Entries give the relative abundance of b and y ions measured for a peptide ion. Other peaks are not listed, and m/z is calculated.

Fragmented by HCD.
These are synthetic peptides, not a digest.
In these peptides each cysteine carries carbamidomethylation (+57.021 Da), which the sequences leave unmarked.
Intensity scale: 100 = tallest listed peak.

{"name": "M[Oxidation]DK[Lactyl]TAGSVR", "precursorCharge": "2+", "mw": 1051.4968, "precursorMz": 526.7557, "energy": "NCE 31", "mz": [175.119, 263.070, 274.187, 361.219, 390.166, 395.725, 418.241, 463.186, 489.278, 564.233, 590.326, 635.271, 692.292, 779.324, 790.442, 878.392, 905.469], "rel_int": [100, 13, 11, 2, 2, 6, 37, 21, 73, 5, 90, 3, 2, 1, 29, 2, 19], "ann": ["y1+", "b2+", "y2+", "y3+", "b7++", "y7++", "y4+", "b3+", "y5+", "b4+", "y6+", "b5+", "b6+", "b7+", "y7+", "b8+", "y8+"]}

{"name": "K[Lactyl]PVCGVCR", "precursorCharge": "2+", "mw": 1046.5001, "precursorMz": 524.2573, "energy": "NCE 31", "mz": [175.119, 298.176, 397.245, 491.239, 557.275, 614.297, 651.270, 713.365, 750.339, 847.391], "rel_int": [100, 37, 72, 5, 2, 12, 2, 1, 2, 2], "ann": ["y1+", "b2+", "b3+", "y4+", "b4+", "b5+", "y5+", "b6+", "y6+", "y7+"]}

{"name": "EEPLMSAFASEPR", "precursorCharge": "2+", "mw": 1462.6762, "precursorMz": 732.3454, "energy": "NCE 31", "mz": [175.119, 259.092, 272.172, 356.145, 401.214, 432.714, 488.246, 554.776, 559.283, 600.270, 603.303, 667.824, 706.352, 758.339, 777.389, 864.421, 995.461, 1108.546, 1205.598], "rel_int": [48, 20, 63, 5, 15, 3, 12, 1, 26, 5, 21, 1, 42, 1, 21, 100, 59, 9, 23], "ann": ["y1+", "b2+", "y2+", "b3+", "y3+", "y8++", "y4+", "y10++", "y5+", "b5+", "y11++", "y12++", "y6+", "b7+", "y7+", "y8+", "y9+", "y10+", "y11+"]}

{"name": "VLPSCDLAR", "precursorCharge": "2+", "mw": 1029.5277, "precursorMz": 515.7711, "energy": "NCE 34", "mz": [175.119, 213.160, 246.156, 359.240, 409.695, 466.237, 474.267, 634.298, 721.330, 818.383, 931.467], "rel_int": [31, 10, 3, 13, 65, 3, 47, 25, 67, 100, 1], "ann": ["y1+", "b2+", "y2+", "y3+", "y7++", "y8++", "y4+", "y5+", "y6+", "y7+", "y8+"]}

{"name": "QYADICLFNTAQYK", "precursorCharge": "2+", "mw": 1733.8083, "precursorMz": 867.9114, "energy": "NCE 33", "mz": [147.113, 292.129, 310.176, 363.166, 438.235, 478.193, 509.272, 610.320, 724.362, 871.431, 984.515, 1144.546, 1372.657, 1443.694], "rel_int": [30, 38, 64, 47, 32, 23, 47, 36, 69, 100, 81, 89, 30, 43], "ann": ["y1+", "b2+", "y2+", "b3+", "y3+", "b4+", "y4+", "y5+", "y6+", "y7+", "y8+", "y9+", "y11+", "y12+"]}

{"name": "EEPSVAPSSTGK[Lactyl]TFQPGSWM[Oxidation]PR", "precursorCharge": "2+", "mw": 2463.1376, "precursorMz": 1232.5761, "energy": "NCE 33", "mz": [175.119, 259.092, 272.172, 605.286, 613.283, 692.318, 749.340, 846.393, 926.438, 974.451, 1121.520, 1222.567, 1479.705, 1580.753, 1851.869, 1859.866, 1922.906], "rel_int": [16, 17, 20, 59, 12, 9, 6, 100, 14, 15, 16, 15, 11, 7, 32, 17, 6], "ann": ["y1+", "b2+", "y2+", "y4+", "b6+", "y5+", "y6+", "y7+", "y16++", "y8+", "y9+", "y10+", "y12+", "y13+", "y16+", "b18+", "y17+"]}

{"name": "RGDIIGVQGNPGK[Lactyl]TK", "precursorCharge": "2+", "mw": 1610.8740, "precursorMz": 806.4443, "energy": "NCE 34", "mz": [147.113, 248.160, 329.157, 442.241, 448.277, 505.298, 505.773, 555.325, 602.351, 612.346, 711.415, 716.394, 773.415, 839.473, 896.495, 901.474, 1010.538, 1057.564, 1164.612, 1283.732, 1364.728, 1465.776], "rel_int": [18, 36, 35, 10, 15, 9, 3, 14, 77, 11, 26, 5, 6, 18, 12, 6, 100, 8, 29, 5, 24, 6], "ann": ["y1+", "y2+", "b3+", "b4+", "y3+", "y4+", "b10++", "b5+", "y5+", "b6+", "b7+", "y6+", "y7+", "b8+", "b9+", "y8+", "b10+", "y10+", "b12+", "y12+", "b13+", "b14+"]}

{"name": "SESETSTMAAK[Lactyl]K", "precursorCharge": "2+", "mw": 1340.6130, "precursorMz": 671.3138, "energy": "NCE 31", "mz": [147.113, 217.082, 304.114, 347.229, 418.266, 433.157, 489.303, 563.276, 620.344, 808.423, 909.471, 1038.514, 1125.546], "rel_int": [96, 100, 18, 30, 17, 2, 26, 8, 28, 35, 71, 10, 52], "ann": ["y1+", "b2+", "b3+", "y2+", "y3+", "b4+", "y4+", "y10++", "y5+", "y7+", "y8+", "y9+", "y10+"]}

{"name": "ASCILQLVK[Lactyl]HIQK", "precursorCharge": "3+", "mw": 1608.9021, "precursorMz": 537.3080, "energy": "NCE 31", "mz": [138.089, 147.113, 159.076, 263.161, 275.171, 319.107, 363.219, 388.255, 412.753, 469.295, 525.314, 533.324, 543.305, 545.275, 589.866, 646.408, 725.430, 786.418, 824.499, 937.583, 1065.641, 1178.726], "rel_int": [1, 61, 98, 5, 33, 2, 13, 26, 4, 29, 65, 28, 9, 40, 100, 43, 80, 5, 59, 74, 22, 29], "ann": ["y2++", "y1+", "b2+", "y4++", "y2+", "b3+", "y5++", "y3+", "y6++", "y7++", "y4+", "y8++", "b9++", "b5+", "y9++", "y10++", "y5+", "b7+", "y6+", "y7+", "y8+", "y9+"]}

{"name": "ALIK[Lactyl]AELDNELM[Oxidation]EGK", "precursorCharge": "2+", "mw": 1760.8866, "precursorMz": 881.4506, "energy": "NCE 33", "mz": [147.113, 185.128, 204.134, 298.213, 333.177, 480.212, 498.329, 569.366, 593.296, 698.408, 722.339, 732.848, 836.382, 951.409, 1064.493, 1193.535, 1264.573, 1464.689, 1577.773], "rel_int": [17, 55, 17, 18, 15, 34, 23, 11, 26, 8, 9, 6, 22, 40, 34, 55, 100, 30, 5], "ann": ["y1+", "b2+", "y2+", "b3+", "y3+", "y4+", "b4+", "b5+", "y5+", "b6+", "y6+", "y12++", "y7+", "y8+", "y9+", "y10+", "y11+", "y12+", "y13+"]}

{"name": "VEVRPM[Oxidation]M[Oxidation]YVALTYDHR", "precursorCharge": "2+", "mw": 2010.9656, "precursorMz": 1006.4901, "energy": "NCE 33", "mz": [175.119, 229.118, 312.178, 484.288, 974.505], "rel_int": [27, 5, 100, 7, 4], "ann": ["y1+", "b2+", "y2+", "b4+", "y8+"]}